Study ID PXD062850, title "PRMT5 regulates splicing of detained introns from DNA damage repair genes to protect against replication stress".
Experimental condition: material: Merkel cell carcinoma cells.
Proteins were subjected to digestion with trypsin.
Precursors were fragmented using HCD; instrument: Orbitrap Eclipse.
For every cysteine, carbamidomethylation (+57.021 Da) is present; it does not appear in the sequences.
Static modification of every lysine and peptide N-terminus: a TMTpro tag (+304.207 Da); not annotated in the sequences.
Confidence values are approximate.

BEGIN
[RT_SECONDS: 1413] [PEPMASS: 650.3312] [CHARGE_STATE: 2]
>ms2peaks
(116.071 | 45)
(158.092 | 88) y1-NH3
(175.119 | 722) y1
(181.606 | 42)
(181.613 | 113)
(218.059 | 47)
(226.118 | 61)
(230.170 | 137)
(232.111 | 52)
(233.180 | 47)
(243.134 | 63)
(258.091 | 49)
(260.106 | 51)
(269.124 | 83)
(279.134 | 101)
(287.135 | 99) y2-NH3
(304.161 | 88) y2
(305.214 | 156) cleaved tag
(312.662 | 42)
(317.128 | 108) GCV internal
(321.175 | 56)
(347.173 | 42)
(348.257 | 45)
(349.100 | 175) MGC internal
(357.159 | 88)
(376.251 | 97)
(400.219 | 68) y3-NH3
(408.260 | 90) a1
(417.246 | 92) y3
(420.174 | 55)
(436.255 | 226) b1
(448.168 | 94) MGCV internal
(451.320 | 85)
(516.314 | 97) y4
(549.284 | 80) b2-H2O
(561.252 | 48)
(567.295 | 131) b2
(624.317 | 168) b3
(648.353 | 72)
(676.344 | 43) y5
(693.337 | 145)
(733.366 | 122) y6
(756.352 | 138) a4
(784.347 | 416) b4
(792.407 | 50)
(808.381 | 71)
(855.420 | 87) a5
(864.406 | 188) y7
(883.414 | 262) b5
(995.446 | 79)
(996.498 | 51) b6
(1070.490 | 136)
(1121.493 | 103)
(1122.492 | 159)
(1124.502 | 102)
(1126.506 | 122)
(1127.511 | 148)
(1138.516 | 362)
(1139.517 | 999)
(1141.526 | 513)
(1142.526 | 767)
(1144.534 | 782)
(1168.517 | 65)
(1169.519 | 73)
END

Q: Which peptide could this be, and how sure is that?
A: MMGCVIER
Confidence in the match: firm, 99%

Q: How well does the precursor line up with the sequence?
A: +0.7 ppm, based on a calculated m/z of 650.3308.